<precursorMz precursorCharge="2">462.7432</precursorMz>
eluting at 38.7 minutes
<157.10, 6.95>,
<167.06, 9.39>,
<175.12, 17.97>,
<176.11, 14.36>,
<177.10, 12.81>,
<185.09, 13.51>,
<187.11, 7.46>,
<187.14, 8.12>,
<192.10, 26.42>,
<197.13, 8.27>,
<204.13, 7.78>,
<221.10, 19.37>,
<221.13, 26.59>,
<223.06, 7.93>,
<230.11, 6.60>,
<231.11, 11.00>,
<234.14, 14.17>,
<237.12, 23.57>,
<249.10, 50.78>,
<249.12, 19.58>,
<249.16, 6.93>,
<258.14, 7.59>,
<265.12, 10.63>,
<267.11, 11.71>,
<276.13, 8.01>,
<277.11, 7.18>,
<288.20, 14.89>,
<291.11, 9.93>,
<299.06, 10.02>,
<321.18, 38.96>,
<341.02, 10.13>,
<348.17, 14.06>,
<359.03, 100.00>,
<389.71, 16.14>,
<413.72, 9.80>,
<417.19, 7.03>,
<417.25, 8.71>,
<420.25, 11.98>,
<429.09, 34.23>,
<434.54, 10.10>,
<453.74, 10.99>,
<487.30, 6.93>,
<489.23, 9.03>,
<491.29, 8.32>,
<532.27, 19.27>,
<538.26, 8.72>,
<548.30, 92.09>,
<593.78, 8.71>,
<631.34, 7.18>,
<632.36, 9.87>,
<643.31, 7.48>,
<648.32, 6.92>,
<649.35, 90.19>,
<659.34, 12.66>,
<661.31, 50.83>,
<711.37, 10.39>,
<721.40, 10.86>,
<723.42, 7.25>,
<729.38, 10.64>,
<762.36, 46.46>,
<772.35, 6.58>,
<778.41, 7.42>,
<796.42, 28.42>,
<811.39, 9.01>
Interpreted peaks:
y6	548.30
y7	649.35
y3	321.18
y8	796.42
y8-H2O^2	389.71
y2	234.14
y4	420.25
precursor-H2O^2	453.74
y5	491.29
b3	276.13
int AVS	258.14
y8-H2O	778.41
y7-H2O	631.34
int TGA	230.11
Putative peptide: GAFTGAVSSK (confident)
Chemical formula: C40H65N11O14
Precursor mass error: +0.6 ppm
Intensity explained: 30%
Backbone bonds with an ion: 7 of 9
Source protein: Transcriptional regulator (NtrC family) (ntrC1, O67198)
Position in protein: 214-223
Neutral mass: 923.472 Da
Residues whose order the peaks leave open: G1-A2, S9-K10
Probably co-isolated: YTEDEIR, 2+, precursor 463.22. Ions: y1 175.12, b2 265.12, y2 288.20, y3 417.25, y4 532.27, y5 661.31, y6 762.36

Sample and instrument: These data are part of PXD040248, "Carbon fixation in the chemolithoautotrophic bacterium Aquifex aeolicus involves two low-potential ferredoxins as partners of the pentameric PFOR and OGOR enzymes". Sample organism: Aquifex aeolicus. Sample details: strain: VF5; material: cells; medium: SME mineral medium with thiosulfate under H2/CO2; time: late exponential phase; extract: total protein extract (5% SDS), S-Trap digestion. Proteins were digested with trypsin. MS instrument: Q Exactive | fragmentation: HCD.